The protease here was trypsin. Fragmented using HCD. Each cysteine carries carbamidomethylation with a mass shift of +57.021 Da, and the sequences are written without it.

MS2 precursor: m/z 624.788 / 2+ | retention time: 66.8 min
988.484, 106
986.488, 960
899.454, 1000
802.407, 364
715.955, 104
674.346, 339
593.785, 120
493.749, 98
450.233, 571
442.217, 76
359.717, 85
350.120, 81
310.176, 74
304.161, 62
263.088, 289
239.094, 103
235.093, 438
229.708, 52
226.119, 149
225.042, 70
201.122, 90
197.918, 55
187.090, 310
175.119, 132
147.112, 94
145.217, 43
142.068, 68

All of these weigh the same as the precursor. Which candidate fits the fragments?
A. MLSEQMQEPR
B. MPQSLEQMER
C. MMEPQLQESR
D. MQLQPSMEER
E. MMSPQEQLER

Pick E, MMSPQEQLER. Ion types: b and y; matched: 1 for A, 2 for B, 4 for C, 2 for D and 10 for E.

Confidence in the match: very high
Marked peaks:
y1	175.119
int. PQ	226.119
a2	235.093
b2	263.088
y2	304.161
b3	350.120
y7 2+	450.233
y8 2+	493.749
y5	674.346
y6	802.407
y7	899.454
y8	986.488